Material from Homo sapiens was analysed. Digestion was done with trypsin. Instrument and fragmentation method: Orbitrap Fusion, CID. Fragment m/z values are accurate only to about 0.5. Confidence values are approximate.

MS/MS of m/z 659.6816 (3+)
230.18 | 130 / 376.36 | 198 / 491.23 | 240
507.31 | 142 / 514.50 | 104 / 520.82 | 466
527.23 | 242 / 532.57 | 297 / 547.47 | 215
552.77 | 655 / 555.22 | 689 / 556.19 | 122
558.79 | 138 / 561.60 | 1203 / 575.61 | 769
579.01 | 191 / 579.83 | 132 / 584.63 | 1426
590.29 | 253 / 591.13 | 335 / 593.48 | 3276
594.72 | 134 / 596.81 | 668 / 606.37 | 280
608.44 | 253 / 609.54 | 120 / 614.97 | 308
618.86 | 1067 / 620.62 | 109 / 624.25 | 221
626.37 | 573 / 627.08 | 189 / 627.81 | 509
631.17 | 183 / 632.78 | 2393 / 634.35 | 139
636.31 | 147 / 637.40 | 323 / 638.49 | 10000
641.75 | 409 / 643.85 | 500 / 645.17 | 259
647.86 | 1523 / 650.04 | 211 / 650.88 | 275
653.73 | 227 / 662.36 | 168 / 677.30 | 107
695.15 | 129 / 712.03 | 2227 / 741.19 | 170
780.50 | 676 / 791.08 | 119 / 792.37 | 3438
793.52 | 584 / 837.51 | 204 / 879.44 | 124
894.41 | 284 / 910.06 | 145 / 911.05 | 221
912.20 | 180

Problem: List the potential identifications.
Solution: {"(+42.01)-M(+15.99)NNHVSSK(+229.16)PSTMK(+229.16)": "99%"}

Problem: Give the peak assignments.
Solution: 608.44 = y3, 792.37 = y5, 575.61 = y6^2, 618.86 = y7^2, 712.03 = y9^2, 780.50 = y10^2, 837.51 = y11^2, 894.41 = y12^2, 555.22 = b4, 593.48 = b8^2, 641.75 = b9^2, 590.29 = y3-18, 584.63 = b8-18^2, 632.78 = b9-18^2, 556.19 = b4+i, 609.54 = y3+i, 793.52 = y5+i

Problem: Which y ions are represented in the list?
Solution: y3, y5, y6, y7, y9, y10, y11 and y12.

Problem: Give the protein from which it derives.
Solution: Fatty acid CoA ligase Acsl3 (ACSL3, O95573), residues 1 to 13.

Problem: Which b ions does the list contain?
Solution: b4, b8 and b9.

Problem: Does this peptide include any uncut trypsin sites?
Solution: None were missed.